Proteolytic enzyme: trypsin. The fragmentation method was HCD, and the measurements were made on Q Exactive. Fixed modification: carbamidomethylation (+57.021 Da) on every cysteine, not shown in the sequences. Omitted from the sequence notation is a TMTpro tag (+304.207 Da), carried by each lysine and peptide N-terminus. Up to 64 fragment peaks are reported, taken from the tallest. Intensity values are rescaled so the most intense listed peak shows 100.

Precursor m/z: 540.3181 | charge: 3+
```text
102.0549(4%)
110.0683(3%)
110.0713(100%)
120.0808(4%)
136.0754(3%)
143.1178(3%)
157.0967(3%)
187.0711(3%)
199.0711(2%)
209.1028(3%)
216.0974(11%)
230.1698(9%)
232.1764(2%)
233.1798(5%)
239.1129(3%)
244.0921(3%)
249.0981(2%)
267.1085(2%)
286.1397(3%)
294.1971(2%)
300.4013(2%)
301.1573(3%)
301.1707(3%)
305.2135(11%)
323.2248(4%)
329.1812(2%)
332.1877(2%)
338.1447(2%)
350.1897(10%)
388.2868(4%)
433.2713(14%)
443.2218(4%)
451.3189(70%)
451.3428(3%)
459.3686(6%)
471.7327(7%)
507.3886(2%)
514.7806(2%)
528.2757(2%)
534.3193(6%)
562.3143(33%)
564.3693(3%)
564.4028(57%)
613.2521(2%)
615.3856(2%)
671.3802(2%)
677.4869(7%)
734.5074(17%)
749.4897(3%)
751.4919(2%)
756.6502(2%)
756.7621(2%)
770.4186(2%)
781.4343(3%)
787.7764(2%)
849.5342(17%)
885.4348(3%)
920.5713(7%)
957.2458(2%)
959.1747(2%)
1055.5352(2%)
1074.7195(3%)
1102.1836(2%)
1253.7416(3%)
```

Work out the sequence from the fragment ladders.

Neutral mass 1617.932 Da (precursor m/z 540.3181, 3+).

y series | from C-terminus | start H2O + H+ (19.018):
y1 451.3189: +432.3011 = K(+304.21)
y2 564.4028: +113.0839 = L/I
y3 677.4869: +113.0841 = L/I
y4 734.5074: +57.0205 = G
y5 849.5342: +115.0268 = D
y6 920.5713: +71.0371 = A
Delta mass, final y ion to intact peptide (MH+): 698.37 = a gap, not read here

b ladder (N-terminus first), start = proton (1.007):
b1 433.2713: +432.2640 = Q with the terminal +304.21
b2 562.3143: +129.0430 = E
b 885.4348: +323.1205 = tentatively H + W, order unknown
b 1055.5352: +170.1004 = tentatively A + V, or G + L/I, order unknown
Difference between MH+ less water and the last b ion: 545.39 = tentatively K(+304.21) + L/I, order unknown

The complement of y 920.5713 lies 137.06 from b 562.3143: H

The matching sequence is QEHADGLLK, which has a calculated mass of 1617.934 Da. Caveat: nothing in these steps tells L from I.

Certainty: high, 99%
Fragment ions: 110.0713 Imm-H, 451.3189 y1, 564.4028 y2, 562.3143 b2, 849.5342 y5, 734.5074 y4, 433.2713 b1, 305.2135 whole tag, 350.1897 b3(2+), 471.7327 b6(2+), 677.4869 y3, 920.5713 y6, 534.3193 precursor-H2O(3+), 102.0549 Imm-E, 443.2218 b5(2+), 244.0921 internal ADG, 885.4348 b5, 187.0711 internal AD, 209.1028 internal HA, 239.1129 internal EH-CO, 286.1397 internal DGL, 528.2757 b7(2+), 671.3802 a3, 267.1085 internal EH, 249.0981 internal EH-H2O, 1055.5352 b7, 338.1447 internal EHA